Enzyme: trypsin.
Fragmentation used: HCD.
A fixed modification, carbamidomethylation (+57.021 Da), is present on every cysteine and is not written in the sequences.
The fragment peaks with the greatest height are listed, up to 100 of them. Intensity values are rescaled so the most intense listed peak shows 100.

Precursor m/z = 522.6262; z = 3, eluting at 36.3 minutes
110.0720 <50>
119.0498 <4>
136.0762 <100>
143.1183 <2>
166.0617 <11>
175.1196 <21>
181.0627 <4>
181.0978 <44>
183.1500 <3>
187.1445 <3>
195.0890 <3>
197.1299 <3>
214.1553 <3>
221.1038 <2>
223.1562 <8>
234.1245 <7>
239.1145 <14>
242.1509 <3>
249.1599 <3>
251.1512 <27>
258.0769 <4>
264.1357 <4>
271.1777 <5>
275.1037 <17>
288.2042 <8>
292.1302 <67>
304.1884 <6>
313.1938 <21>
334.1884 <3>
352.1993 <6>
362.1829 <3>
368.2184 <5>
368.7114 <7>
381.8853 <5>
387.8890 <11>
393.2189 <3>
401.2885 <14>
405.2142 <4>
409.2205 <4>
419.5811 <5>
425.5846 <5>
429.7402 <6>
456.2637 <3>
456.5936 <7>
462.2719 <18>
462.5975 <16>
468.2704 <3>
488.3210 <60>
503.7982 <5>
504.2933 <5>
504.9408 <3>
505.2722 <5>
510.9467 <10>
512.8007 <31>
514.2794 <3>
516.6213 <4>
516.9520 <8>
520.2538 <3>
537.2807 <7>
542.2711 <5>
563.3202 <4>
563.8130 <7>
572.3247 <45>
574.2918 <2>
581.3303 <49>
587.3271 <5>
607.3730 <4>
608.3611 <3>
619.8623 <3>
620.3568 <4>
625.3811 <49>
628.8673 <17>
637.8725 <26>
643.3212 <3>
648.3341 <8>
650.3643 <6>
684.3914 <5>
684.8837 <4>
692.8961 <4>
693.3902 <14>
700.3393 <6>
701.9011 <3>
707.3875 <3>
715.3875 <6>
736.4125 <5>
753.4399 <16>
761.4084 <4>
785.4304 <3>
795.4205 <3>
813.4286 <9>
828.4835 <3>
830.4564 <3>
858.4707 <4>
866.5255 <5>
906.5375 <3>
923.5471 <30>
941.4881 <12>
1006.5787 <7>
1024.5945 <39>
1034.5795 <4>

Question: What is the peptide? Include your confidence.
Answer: YQIHTGLQHSIIR (confidence 99%)

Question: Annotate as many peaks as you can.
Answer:
110.0720: immonium H
136.0762: immonium Y
175.1196: y1
214.1553: internal QI-CO
221.1038: internal HT-H2O
223.1562: internal IH-CO
239.1145: internal HT
242.1509: internal QI
251.1512: internal IH
264.1357: a2
271.1777: y2-NH3
275.1037: b2-NH3
288.2042: y2
292.1302: b2
304.1884: y5-H2O^2
313.1938: y5^2
334.1884: internal IHT-H2O
352.1993: internal IHT
368.2184: y6-H2O^2
368.7114: y6-NH3^2
387.8890: y10^3
401.2885: y3
405.2142: b3
409.2205: internal IHTG
425.5846: y11^3
462.2719: y8^2
468.2704: y12^3
488.3210: y4
503.7982: y9-H2O^2
512.8007: y9^2
514.2794: a4
516.6213: p-H2O^3
516.9520: p-NH3^3
542.2711: b4
572.3247: y10-H2O^2
574.2918: b10-H2O^2
581.3303: y10^2
607.3730: y5-H2O
625.3811: y5
628.8673: y11-H2O^2
637.8725: y11^2
643.3212: b5
692.8961: y12-H2O^2
693.3902: y12-NH3^2
700.3393: b6
701.9011: y12^2
736.4125: y6-NH3
753.4399: y6
785.4304: a7
795.4205: b7-H2O
813.4286: b7
866.5255: y7
923.5471: y8
941.4881: b8
1006.5787: y9-H2O
1024.5945: y9